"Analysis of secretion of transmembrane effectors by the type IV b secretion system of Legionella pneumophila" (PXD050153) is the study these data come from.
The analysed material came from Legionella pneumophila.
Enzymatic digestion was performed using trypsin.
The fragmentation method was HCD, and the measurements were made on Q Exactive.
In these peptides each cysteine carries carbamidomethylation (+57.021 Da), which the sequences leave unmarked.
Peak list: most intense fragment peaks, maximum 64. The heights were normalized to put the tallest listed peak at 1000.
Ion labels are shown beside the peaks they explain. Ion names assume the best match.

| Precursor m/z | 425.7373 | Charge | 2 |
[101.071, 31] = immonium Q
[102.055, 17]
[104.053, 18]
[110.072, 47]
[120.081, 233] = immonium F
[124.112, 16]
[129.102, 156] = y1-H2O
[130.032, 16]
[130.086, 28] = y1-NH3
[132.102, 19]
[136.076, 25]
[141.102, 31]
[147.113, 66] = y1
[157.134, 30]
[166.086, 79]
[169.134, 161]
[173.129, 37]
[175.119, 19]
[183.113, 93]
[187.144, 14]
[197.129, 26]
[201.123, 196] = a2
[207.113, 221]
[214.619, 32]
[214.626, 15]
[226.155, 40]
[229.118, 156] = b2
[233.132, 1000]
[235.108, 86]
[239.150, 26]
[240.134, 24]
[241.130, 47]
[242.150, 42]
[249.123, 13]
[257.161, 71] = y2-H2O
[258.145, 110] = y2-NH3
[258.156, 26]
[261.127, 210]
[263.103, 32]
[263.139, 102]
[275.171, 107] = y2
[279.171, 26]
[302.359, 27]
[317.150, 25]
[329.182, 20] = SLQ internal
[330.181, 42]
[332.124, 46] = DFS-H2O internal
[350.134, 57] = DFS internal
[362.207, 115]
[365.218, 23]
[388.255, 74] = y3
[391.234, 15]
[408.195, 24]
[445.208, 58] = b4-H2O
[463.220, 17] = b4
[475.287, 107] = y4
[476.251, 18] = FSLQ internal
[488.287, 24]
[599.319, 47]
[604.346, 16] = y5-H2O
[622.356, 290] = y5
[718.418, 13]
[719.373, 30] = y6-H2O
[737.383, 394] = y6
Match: IDFSLQK
Match confidence: confident
Chemical formula: C39H63N9O12; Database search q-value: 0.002; Order not shown by the fragments: none